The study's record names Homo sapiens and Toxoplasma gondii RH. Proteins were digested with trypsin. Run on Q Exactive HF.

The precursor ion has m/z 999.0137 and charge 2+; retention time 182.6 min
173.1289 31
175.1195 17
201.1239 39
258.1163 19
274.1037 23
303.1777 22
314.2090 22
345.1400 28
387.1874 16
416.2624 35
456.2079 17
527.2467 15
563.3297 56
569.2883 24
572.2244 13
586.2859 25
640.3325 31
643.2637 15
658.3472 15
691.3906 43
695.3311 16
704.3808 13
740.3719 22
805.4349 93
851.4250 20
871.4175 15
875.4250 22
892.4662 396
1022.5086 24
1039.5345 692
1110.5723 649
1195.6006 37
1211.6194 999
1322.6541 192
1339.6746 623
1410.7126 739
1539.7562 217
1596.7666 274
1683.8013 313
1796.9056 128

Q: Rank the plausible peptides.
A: SILSGEAQTAFSNQFLQR (confidence 99%)

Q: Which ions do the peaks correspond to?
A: 173.13 a2+, 175.12 y1+, 201.12 b2+, 274.10 internal SGE, 303.18 y2+, 314.21 b3+, 345.14 internal SGEA, 387.19 internal LSGE, 416.26 y3+, 563.33 y4+, 569.29 b6-H2O+, 640.33 b7-H2O+, 658.35 b7+, 691.39 y5+, 805.43 y6+, 892.47 y7+, 1022.51 y8-NH3+, 1039.53 y8+, 1110.57 y9+, 1211.62 y10+, 1322.65 y11-NH3+, 1339.67 y11+, 1410.71 y12+, 1539.76 y13+, 1596.77 y14+, 1683.80 y15+, 1796.91 y16+

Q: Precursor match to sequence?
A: Taking 999.0080 as the calculated m/z, the error equals +5.7 ppm.

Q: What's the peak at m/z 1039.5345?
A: mz=1039.5345; ion=y8+; description=the last 8 residues (FSNQFLQR), charge 1+

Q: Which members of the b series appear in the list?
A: b2, b3 and b7.

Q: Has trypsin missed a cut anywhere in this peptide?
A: The peptide contains none.